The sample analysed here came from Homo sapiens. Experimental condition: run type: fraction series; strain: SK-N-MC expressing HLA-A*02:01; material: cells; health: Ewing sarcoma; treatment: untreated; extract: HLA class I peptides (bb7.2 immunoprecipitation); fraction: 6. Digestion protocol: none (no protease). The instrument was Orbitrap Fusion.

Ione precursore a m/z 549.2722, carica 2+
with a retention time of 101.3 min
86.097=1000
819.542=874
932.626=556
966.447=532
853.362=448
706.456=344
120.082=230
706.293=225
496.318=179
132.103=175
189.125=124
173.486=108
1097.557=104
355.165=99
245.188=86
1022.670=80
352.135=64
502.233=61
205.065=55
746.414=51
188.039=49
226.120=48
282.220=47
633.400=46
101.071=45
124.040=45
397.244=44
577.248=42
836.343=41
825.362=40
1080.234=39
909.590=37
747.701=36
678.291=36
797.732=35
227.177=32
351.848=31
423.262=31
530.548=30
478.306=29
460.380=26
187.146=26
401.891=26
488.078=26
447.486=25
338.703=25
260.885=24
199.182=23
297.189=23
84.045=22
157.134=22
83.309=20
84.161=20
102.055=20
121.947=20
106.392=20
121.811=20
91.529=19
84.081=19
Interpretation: GM[+15.9949]FPQEFII
Posterior probability: 99%
Modifications: oxidation on M2; Chemical formula: C52H76N10O14S; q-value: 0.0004; Protein match: Intraflagellar transport protein 25 homolog (IFT25, Q9Y547); Observed mass: 1096.530 Da; Order taken from the database: G1-M2, P4-Q5
What each peak is: imm E-H2O (84.045) | imm L/I (86.097) | imm Q (101.071) | imm E (102.055) | imm F (120.082) | y1 (132.103) | b2 (205.065) | internal PQ (226.120) | y2-H2O (227.177) | y2 (245.188) | b3 (352.135) | internal PQE (355.165) | internal FPQE (502.233) | b5 (577.248) | b6 (706.293) | y6 (746.414) | a7 (825.362) | b7 (853.362) | b8 (966.447)